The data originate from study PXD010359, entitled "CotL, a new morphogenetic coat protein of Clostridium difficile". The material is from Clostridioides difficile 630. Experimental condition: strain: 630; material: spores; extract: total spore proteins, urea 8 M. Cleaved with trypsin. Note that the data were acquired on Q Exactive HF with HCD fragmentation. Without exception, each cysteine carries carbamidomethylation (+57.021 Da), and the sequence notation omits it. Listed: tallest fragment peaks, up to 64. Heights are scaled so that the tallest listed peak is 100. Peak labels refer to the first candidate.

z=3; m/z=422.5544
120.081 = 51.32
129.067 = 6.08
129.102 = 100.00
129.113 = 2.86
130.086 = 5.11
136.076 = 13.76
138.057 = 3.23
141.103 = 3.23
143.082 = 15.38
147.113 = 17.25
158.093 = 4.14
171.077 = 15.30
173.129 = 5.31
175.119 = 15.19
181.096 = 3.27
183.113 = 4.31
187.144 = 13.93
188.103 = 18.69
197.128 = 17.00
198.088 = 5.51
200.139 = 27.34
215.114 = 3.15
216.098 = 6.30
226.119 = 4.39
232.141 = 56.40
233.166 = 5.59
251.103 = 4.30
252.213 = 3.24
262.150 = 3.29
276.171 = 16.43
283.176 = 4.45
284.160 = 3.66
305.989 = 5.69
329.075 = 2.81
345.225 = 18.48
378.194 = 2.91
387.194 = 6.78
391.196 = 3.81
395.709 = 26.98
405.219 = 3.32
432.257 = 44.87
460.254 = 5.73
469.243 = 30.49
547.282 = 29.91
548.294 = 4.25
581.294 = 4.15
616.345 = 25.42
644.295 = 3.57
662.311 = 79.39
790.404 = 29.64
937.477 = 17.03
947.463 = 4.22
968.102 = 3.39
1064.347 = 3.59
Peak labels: 175.119 is y1 +R, 232.141 is y2 +G, 345.225 is y3 +I, 432.257 is y4 +S, 547.282 is y5 +D, 662.311 is y6 +D, 790.404 is y7 +K, 395.709 is y7²⁺, 937.477 is y8 +F, 469.243 is y8²⁺, 216.098 is b2 +NT, 158.093 is y1-NH3, 215.114 is y2-NH3, 644.295 is y6-H2O, 387.194 is y7-NH3²⁺, 198.088 is b2-H2O, 188.103 is a2, 276.171 is int FK, 391.196 is int FKD, 120.081 is imm(F), 129.113 is imm(R)
Leading candidate: NTIFKDDSIGR
Estimated probability: 0.99
Alternative assignments: none found
Molecular formula: C54H88N16O19 | Calculated mass: 1264.6412 Da | Precursor mass error: +0.2 ppm | Matched intensity: 58% | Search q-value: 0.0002 | From protein: Probable endoribonuclease YicC (CD630_25890, Q182S9) | Order not fixed by the main ion series: N1-T2